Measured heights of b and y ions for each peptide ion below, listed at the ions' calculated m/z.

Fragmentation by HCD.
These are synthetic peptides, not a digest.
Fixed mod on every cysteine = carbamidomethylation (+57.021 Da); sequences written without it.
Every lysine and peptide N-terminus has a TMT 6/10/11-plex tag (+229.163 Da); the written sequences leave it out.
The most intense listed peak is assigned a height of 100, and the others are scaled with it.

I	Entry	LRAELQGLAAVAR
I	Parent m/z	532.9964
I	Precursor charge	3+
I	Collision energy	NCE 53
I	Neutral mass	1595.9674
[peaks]
175.119[100] = y1
246.156[17] = y2
250.181[27] = b2^2
285.700[5] = b3^2
343.254[28] = b1
345.224[10] = y3
350.221[41] = b4^2
406.763[10] = b5^2
416.262[19] = y4
470.793[34] = b6^2
487.299[24] = y5
499.303[57] = b7^2
555.845[15] = b8^2
570.393[3] = b3
591.364[5] = b9^2
600.383[5] = y6
657.404[15] = y7
699.435[9] = b4
785.463[4] = y8
812.519[5] = b5
898.547[3] = y9
940.578[3] = b6
997.599[13] = b7
1027.589[2] = y10
1098.627[2] = y11
1110.683[1] = b8

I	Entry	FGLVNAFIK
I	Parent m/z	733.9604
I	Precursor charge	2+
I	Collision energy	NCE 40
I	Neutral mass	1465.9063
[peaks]
376.276[100] = y1
377.239[56] = b1
434.260[97] = b2
489.360[46] = y2
547.344[100] = b3
636.428[44] = y3
646.413[68] = b4
707.465[40] = y4
760.456[60] = b5
821.508[47] = y5
831.493[65] = b6
920.577[27] = y6
978.561[34] = b7
1090.682[26] = y8
1091.645[26] = b8

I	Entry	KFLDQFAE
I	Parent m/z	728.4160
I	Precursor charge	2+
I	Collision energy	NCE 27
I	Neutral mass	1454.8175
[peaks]
148.060[2] = y1
219.098[3] = y2
366.166[2] = y3
481.807[100] = b4^2
494.225[3] = y4
545.837[38] = b5^2
587.428[4] = b1
619.371[59] = b6^2
654.889[56] = b7^2
847.581[1] = b3
962.608[3] = b4
1090.666[2] = b5

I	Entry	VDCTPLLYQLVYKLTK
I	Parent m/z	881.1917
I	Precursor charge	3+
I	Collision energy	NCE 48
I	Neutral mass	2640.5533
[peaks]
329.239[35] = b1
376.276[26] = y1
444.266[100] = b2
477.323[27] = y2
555.868[2] = y5^2
590.407[22] = y3
604.296[53] = b3
705.344[89] = b4
802.397[9] = b5
915.481[60] = b6
947.665[7] = y4
1028.565[27] = b7
1110.729[6] = y5
1191.628[7] = b8
1209.797[3] = y6
1319.687[4] = b9
1322.881[1] = y7
1432.771[1] = b10

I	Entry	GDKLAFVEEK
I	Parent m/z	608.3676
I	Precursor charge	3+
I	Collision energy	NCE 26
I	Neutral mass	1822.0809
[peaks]
367.218[4] = y4^2
376.276[27] = y1
380.242[100] = b3^2
436.784[20] = b4^2
472.302[46] = b5^2
505.318[24] = y2
545.837[65] = b6^2
595.371[73] = b7^2
634.361[47] = y3
659.892[38] = b8^2
724.414[14] = b9^2
733.429[23] = y4
880.498[13] = y5
951.535[5] = y6
1064.619[20] = y7

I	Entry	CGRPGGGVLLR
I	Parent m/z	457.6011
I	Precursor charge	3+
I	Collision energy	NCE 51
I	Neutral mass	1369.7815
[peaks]
175.119[100] = y1
288.203[10] = y2
302.165[3] = b3^2
390.201[31] = b1
401.287[6] = y3
407.713[2] = b6^2
436.224[15] = b7^2
447.222[14] = b2
500.355[3] = y4
557.377[3] = y5
603.323[3] = b3
614.398[6] = y6
671.420[16] = y7
768.473[15] = y8

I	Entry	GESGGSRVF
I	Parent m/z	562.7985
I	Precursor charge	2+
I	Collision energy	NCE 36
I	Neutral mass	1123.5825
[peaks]
166.086[13] = y1
265.155[8] = y2
287.192[6] = b1
416.234[20] = b2
421.256[2] = y3
430.725[100] = b7^2
480.259[14] = b8^2
503.266[11] = b3
508.288[1] = y4
560.288[17] = b4
565.309[3] = y5
617.309[32] = b5
622.331[8] = y6
704.341[21] = b6
709.363[27] = y7
838.405[6] = y8

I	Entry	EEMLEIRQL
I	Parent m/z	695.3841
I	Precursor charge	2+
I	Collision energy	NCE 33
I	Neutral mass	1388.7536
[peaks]
132.102[1] = y1
260.160[8] = y2
359.213[23] = b1
416.262[14] = y3
488.255[23] = b2
529.346[100] = y4
565.807[75] = b7^2
619.296[22] = b3
629.837[22] = b8^2
658.388[7] = y5
732.380[28] = b4
771.472[6] = y6
861.423[80] = b5
902.513[12] = y7
974.507[12] = b6
1031.555[11] = y8

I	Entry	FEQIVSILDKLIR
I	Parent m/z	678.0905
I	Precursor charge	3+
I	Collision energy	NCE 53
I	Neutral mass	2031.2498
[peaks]
175.119[100] = y1
288.203[14] = y2
377.239[61] = b1
379.776[14] = y4^2
401.287[11] = y3
506.281[89] = b2
634.340[96] = b3
747.424[29] = b4
758.545[14] = y4
846.492[7] = b5
933.524[7] = b6
1186.772[4] = y8

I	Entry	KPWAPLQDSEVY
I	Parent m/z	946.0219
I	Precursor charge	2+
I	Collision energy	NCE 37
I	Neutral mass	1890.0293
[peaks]
182.081[6] = y1
281.150[5] = y2
576.371[29] = b6^2
587.428[100] = b1
640.400[19] = b7^2
684.481[5] = b2
697.913[77] = b8^2
741.429[26] = b9^2
805.951[27] = b10^2
855.485[2] = b11^2
870.560[28] = b3
941.597[59] = b4
950.447[1] = y8
1038.650[2] = b5
1151.734[11] = b6
1279.793[3] = b7
1304.616[1] = y11
1394.820[2] = b8
1610.894[2] = b10

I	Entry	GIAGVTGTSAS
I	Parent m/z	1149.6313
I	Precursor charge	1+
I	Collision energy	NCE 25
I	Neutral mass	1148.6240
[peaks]
287.192[6] = b1
400.276[32] = b2
471.313[45] = b3
523.236[4] = y6
528.334[27] = b4
622.304[1] = y7
627.403[100] = b5
679.326[2] = y8
728.450[61] = b6
750.363[6] = y9
785.472[25] = b7
863.447[2] = y10
886.520[57] = b8
973.552[44] = b9
1044.589[64] = b10